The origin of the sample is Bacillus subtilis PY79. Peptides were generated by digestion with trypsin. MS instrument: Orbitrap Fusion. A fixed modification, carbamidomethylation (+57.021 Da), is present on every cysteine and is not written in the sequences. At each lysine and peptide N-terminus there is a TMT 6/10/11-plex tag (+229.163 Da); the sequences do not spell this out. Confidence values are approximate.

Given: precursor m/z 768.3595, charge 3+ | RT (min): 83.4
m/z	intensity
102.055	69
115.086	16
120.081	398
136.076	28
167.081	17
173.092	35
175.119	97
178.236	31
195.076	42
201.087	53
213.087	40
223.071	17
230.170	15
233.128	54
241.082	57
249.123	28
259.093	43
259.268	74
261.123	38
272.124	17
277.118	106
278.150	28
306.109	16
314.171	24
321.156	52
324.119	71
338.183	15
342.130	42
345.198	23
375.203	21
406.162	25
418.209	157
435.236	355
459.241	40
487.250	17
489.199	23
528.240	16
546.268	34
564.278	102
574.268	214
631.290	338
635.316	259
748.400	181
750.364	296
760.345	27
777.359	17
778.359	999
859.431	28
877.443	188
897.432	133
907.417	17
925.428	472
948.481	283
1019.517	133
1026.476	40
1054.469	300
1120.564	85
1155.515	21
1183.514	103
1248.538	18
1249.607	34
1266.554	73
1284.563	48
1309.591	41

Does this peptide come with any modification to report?
Negative.

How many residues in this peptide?
Its length is 18 residues.

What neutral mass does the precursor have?
(m/z − 1.00728) × 3 = 2302.057 Da.

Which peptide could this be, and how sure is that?
DNDGFFEETAAEIAEPYR (confidence 0.99)

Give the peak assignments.
778.359  b5
925.428  b6
120.081  immonium F
435.236  y3
631.290  b4
1054.469  b7
750.364  a5
948.481  y8
635.316  y5
574.268  b3
877.443  y7
748.400  y6
418.209  y3-NH3
897.432  a6
1019.517  y9
277.118  FE internal
1183.514  b8
564.278  y4
175.119  y1
1120.564  y10
1266.554  b9-H2O
102.055  immonium E
241.082  EE-H2O internal
233.128  PY-CO internal
201.087  AE internal
321.156  y2-NH3
1284.563  b9
259.093  EE internal
459.241  b2
1026.476  a7
261.123  PY internal
173.092  TA internal
1249.607  y11
546.268  a3
136.076  immonium Y
249.123  FE-CO internal
859.431  y7-H2O
760.345  b5-H2O
406.162  FEE internal
314.171  AEI internal
345.198  b1
1155.515  a8
272.124  AAE internal
907.417  b6-H2O
338.183  y2
230.170  intact tag